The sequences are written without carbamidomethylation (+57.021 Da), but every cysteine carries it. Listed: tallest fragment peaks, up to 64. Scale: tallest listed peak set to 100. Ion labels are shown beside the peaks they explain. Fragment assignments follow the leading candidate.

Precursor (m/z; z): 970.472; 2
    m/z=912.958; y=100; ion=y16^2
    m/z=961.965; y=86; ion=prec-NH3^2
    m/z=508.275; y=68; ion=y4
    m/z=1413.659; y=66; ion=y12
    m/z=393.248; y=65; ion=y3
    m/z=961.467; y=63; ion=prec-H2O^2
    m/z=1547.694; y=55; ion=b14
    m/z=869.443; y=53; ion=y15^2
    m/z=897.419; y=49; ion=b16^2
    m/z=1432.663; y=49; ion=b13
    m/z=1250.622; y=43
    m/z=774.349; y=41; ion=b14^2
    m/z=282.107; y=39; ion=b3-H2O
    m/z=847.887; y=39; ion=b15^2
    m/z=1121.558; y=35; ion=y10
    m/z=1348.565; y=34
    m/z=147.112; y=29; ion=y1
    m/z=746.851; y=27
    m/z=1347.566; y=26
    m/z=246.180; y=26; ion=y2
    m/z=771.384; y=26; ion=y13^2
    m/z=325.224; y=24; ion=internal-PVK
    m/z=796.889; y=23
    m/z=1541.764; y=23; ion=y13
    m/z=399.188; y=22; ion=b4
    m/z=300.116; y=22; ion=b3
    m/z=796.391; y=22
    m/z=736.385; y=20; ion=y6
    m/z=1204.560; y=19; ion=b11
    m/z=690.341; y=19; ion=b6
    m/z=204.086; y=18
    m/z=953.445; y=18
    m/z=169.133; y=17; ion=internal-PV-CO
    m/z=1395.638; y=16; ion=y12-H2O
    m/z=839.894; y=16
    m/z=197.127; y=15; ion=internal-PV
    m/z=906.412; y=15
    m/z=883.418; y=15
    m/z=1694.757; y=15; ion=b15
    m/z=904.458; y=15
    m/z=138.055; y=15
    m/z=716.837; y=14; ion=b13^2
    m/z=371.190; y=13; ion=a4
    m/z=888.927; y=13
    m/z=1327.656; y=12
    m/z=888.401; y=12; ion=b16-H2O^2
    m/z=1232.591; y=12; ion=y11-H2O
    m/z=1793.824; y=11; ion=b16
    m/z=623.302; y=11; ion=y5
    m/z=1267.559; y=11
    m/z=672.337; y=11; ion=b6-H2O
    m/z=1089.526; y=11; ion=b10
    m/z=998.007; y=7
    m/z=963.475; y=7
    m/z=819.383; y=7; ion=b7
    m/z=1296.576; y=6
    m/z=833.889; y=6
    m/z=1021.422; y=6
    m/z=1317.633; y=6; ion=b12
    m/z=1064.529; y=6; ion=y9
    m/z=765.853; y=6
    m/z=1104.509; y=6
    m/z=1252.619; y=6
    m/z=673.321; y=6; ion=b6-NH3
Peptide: DSPVKYEGGRDLDDFVK
Estimated confidence: very high
Modifications: none
Chemical formula: C85H130N22O30
Monoisotopic mass: 1938.9323 Da
Bonds covered: 15 of 16
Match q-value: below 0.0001
Protein match: Protein disulfide-isomerase (A0A7M7G183)
Observed mass: 1938.929 Da
Residues the ladder does not order: G9-R10

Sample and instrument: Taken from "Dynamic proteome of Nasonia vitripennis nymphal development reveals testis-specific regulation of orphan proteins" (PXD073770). The origin of the sample is Nasonia vitripennis. Proteolytic enzyme: trypsin. Source instrument: Q Exactive HF.